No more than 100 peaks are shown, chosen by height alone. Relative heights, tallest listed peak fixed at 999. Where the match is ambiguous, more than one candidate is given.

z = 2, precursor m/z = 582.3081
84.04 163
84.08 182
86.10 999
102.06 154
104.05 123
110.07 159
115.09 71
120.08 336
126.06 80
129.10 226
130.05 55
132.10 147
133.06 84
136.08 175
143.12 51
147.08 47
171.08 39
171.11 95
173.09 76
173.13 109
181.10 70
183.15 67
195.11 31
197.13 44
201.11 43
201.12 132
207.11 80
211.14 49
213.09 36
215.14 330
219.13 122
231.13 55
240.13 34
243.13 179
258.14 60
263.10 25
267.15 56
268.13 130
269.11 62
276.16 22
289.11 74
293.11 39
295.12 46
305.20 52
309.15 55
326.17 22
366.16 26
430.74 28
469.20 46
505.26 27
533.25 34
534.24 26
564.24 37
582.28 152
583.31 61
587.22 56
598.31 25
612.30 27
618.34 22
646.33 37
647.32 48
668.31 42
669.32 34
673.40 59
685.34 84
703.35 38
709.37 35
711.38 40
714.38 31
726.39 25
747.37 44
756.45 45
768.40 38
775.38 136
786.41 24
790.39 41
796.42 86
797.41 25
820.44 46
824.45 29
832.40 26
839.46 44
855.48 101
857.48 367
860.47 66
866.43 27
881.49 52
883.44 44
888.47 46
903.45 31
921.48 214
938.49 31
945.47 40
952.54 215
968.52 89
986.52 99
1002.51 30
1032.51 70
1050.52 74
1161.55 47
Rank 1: LETM(ox)RQLGSL
Probability: 0.99
PTMs: oxidation on M4
Mass error: +0.0 ppm
Explained intensity: 45%
Bonds covered: 9 of 9
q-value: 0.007
Source protein: Ameloblastin (AMBN, Q9NP70)
Species: Homo sapiens
Observed mass: 1162.602 Da
Assignments: 84.04 (Imm-E-H2O); 86.10 (Imm-L/I); 102.06 (Imm-E); 104.05 (Imm-M); 132.10 (y1); 201.12 (y2-H2O); 215.14 (a2); 219.13 (y2); 243.13 (b2); 258.14 (y3-H2O); 276.16 (y3); 326.17 (b3-H2O); 533.25 (internal-TM(ox)RQ); 534.24 (internal-ETM(ox)R); 647.32 (b5); 673.40 (y6); 711.38 (b6-CH4SO); 775.38 (b6); 820.44 (y7); 857.48 (y8-CH4SO); 860.47 (a7); 888.47 (b7); 921.48 (y8); 968.52 (b9-CH4SO); 986.52 (y9-CH4SO); 1032.51 (b9); 1050.52 (y9)

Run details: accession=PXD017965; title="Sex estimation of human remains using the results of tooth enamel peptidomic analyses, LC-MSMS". The sample originates from Homo sapiens. The sample: material: tooth enamel (archaeological remains). The experiment did not involve protease digestion of the sample. Mass spectrometer: Q Exactive.